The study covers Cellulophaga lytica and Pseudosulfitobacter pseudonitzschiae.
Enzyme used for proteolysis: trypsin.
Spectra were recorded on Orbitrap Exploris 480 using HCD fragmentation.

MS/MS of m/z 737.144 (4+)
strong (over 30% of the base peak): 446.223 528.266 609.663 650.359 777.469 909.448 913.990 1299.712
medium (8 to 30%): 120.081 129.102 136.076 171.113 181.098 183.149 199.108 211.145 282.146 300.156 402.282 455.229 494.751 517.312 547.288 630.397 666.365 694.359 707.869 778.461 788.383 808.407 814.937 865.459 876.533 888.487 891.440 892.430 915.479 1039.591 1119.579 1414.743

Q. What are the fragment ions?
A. {"402.28": "y3 +KVR", "517.31": "y4 +D", "630.40": "y5 +I", "777.47": "y6 +F", "876.53": "y7 +V", "1039.59": "y8 +Y", "1299.71": "y10 +PY", "650.36": "y10++", "1414.74": "y11 +D", "707.87": "y11++", "814.94": "y13++ +TL", "865.46": "y14++ +T", "913.99": "y15++ +P", "609.66": "y15+++", "547.29": "b5", "694.36": "b6 +F", "808.41": "b7 +N", "909.45": "b8 +T", "455.23": "b8++", "1119.58": "b10 +PI", "891.44": "b8-H2O", "892.43": "b8-NH3", "446.22": "b8-H2O++", "494.75": "b9-H2O++", "666.37": "a6", "171.11": "int(TP-CO)", "181.10": "int(TP-H2O)", "183.15": "int(PI-CO)", "199.11": "int(TP)", "211.15": "int(PI)", "282.15": "int(PTT-H2O)", "300.16": "int(PTT)", "528.27": "int(PTTLD)", "120.08": "Imm-F", "136.08": "Imm-Y"}

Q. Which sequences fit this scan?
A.
  DGKFVFNTPIPTTLDPYYVFIDKVR [very strong]

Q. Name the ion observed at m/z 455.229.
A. The peak at m/z 455.229 is b8++: the first 8 residues (DGKFVFNT), charge 2+.

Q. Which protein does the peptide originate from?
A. Alkyl hydroperoxide reductase/ Thiol specific antioxidant/ Mal allergen (Celly_2819, F0RBI6, Cellulophaga lytica), residues 61 to 85.